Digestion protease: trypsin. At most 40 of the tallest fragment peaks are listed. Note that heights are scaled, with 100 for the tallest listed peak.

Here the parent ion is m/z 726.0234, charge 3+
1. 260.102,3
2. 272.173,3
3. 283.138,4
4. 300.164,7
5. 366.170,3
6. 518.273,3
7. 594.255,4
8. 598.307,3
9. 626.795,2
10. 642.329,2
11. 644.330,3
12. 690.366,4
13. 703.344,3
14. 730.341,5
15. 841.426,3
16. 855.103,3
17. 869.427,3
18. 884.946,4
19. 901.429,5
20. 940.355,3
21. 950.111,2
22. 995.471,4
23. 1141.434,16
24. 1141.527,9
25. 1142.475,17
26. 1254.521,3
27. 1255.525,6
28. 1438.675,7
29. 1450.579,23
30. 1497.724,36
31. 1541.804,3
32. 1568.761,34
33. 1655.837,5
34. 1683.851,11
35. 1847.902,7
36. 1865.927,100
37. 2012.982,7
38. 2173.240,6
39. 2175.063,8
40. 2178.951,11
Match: YFPNGGGSIFTFEIKGDAQK [highly likely, 90%]
Molecular formula: C101H146N24O30; Calculated mass: 2175.0637 Da; Share of listed intensity explained: 36%; Backbone bonds with an ion: 5 of 19; Residues the ladder does not order: N4-I9, F10-T11, F12-K20
Annotation:
518.273 → y9^2
642.329 → y11^2
884.946 → y17^2
1865.927 → y18
2012.982 → y19
1141.527 → b11
690.366 → y12-NH3^2
1847.902 → y18-H2O
283.138 → a2